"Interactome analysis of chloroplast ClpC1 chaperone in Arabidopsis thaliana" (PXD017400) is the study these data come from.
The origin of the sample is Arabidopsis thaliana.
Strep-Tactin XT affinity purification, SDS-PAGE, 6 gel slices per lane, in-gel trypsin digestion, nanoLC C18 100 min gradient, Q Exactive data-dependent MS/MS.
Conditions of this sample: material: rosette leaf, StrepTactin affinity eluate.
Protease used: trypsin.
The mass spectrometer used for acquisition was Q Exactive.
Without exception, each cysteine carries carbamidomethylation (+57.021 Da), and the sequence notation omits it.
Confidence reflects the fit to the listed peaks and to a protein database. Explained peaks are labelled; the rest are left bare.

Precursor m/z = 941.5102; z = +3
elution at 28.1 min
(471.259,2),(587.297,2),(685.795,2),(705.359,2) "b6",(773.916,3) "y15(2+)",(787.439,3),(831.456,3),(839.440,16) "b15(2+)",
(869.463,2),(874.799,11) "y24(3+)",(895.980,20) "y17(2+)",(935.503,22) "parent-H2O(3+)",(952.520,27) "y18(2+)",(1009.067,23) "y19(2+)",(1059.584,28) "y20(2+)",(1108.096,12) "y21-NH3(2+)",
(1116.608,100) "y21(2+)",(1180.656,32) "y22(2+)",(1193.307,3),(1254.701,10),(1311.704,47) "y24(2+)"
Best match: TVDFKNTLLIMTSNVGSSVIEKGGRR
How sure: highly likely
Lower-ranked matches: none close
Modifications: none; Elemental formula: C121H208N36O39S; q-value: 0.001; Neutral mass: 2821.509 Da; Residues whose order the peaks leave open: T1-V2, D3-F4, I10-M11, T12-V15, G16-R26